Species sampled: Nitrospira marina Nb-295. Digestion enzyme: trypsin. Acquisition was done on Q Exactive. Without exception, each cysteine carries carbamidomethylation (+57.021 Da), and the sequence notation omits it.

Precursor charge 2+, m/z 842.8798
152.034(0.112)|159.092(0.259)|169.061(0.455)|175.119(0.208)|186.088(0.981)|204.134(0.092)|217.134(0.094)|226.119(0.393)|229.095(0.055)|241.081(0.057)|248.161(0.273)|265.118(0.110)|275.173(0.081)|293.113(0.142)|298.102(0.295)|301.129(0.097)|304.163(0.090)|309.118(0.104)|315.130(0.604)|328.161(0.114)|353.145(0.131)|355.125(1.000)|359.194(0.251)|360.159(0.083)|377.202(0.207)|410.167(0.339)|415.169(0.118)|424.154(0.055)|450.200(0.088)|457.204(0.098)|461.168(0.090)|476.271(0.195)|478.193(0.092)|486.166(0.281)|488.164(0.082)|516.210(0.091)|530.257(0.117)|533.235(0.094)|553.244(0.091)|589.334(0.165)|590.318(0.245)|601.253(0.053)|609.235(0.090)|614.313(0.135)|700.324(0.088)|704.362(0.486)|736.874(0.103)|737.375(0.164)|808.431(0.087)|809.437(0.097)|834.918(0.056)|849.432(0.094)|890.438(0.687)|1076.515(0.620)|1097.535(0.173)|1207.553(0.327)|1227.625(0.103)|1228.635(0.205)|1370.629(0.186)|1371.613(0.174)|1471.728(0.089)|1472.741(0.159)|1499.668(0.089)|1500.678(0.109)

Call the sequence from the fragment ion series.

The precursor ion (m/z 842.8798, charge 2+) has a neutral mass of 1683.745 Da.

y ladder as read from the C-terminus, with water plus a proton (19.018) as the base:
y2 248.161: +229.143 = a gap (could be K + T, in either order)
y3 377.202: +129.041 = E
y4 476.271: +99.069 = V
y5 590.318: +114.047 = N
y6 704.362: +114.044 = N
y7 890.438: +186.076 = W
y8 1076.515: +186.077 = W
y9 1207.553: +131.038 = M
y10 1370.629: +163.076 = Y
y11 1499.668: +129.039 = E
Whole peptide (MH+) minus the last y ion: 185.08 = a gap (could be A + N, or G + Q, in either order)

The b-ion series, read from the N-terminus, with a start of 1.007 (one proton):
b2 186.088: +185.081 = a gap (could be A + N, or G + Q, in either order)
b3 315.130: +129.042 = E
b4 478.193: +163.063 = Y
b5 609.235: +131.042 = M

That gives <gap 185.081>EYMWWNNVE<gap 229.143>; these steps do not settle the rest.

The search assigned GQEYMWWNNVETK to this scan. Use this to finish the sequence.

Gap 185.081 -> GQ (185.080)
Gap 229.143 -> TK (229.143)
Peptide mass: 1683.735 Da (calculated).

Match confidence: 0.99
What each peak is:
159.09: imm. W
169.06: b2-NH3
186.09: b2
229.10: int(NN)
248.16: y2
265.12: int(EY-CO)
293.11: int(EY)
298.10: b3-NH3
301.13: int(WN)
315.13: b3
328.16: int(NNV)
359.19: y3-H2O
377.20: y3
424.15: int(EYM)
450.20: a4
457.20: int(NNVE)
461.17: b4-NH3
476.27: y4
478.19: b4
590.32: y5
601.25: int(WWNN)
609.24: b5
704.36: y6
890.44: y7
1076.52: y8
1207.55: y9
1370.63: y10
1499.67: y11
1500.68: y11 iso1